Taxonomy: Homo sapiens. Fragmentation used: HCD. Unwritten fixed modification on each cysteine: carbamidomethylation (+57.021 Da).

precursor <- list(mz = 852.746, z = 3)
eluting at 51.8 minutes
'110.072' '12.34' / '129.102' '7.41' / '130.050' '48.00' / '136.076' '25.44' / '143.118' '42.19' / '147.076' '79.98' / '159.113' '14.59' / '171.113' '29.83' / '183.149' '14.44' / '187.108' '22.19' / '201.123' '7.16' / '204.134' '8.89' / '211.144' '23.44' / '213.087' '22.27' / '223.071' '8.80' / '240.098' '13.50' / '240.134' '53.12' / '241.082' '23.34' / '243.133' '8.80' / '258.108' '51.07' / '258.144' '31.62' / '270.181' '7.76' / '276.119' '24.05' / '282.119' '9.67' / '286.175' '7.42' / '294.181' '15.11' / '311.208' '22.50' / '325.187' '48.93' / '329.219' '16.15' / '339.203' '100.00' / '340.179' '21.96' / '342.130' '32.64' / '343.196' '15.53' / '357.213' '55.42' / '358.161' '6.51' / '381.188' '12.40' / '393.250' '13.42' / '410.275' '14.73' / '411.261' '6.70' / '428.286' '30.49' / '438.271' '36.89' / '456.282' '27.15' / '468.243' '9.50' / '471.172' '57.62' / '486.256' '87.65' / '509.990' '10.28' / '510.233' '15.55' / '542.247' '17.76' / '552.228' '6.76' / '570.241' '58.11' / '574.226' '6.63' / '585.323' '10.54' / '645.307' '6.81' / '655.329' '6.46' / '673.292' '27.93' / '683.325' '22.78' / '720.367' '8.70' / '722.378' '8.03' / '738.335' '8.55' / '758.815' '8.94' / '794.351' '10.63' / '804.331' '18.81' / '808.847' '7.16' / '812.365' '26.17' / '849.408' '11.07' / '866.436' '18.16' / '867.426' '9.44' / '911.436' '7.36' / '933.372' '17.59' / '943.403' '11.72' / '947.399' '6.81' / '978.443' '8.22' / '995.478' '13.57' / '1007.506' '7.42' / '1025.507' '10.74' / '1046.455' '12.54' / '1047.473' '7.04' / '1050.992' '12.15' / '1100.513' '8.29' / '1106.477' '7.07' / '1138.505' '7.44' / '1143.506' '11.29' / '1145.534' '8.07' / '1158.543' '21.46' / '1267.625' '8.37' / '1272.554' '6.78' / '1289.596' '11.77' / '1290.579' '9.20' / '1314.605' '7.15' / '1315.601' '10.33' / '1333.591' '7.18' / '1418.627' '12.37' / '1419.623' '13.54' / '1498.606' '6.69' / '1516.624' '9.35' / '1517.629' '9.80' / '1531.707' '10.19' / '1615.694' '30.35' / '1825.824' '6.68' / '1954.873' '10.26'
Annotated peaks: imm(H) 110.07; y1-NH3 130.05; imm(Y) 136.08; a2 143.12; y1 147.08; int SV-CO 159.11; b2 171.11; int PL-CO 183.15; int SV 187.11; int LS 201.12; int PL 211.14; int PD 213.09; b3-H2O 240.13; int IE 243.13; y2-H2O 258.11; b3 258.14; y2 276.12; int GSH 282.12; int SVV 286.18; a4 329.22; b4-H2O 339.20; int PDE 342.13; b4 357.21; int EEV 358.16; int GSHV 381.19; a5 428.29; b5-H2O 438.27; b5 456.28; y4-H2O 468.24; int PDEE 471.17; y4 486.26; int PDEEV 570.24; y5 585.32; int PDEEVI 683.33; y6 722.38; y8-NH3 849.41; y8 866.44; y9-NH3 978.44; y9 995.48; b10-H2O 1007.51; b10 1025.51; y19 2+ 1100.51; y10 1158.54; y11-NH3 1272.55; y11 1289.60; y12 1418.63; y12 iso1 1419.62; y13 1531.71
Matches:
1) GLSVVPDEEVIEMYEGSHVPLEQ [very strong, 99%]
Modified residues: none | Molecular formula: C112H174N26O40S | Matched intensity: 66% | From protein: 5'-nucleotidase domain-containing protein 3 (NT5DC3, Q86UY8) | Species: Homo sapiens | Precursor neutral mass: 2555.216 Da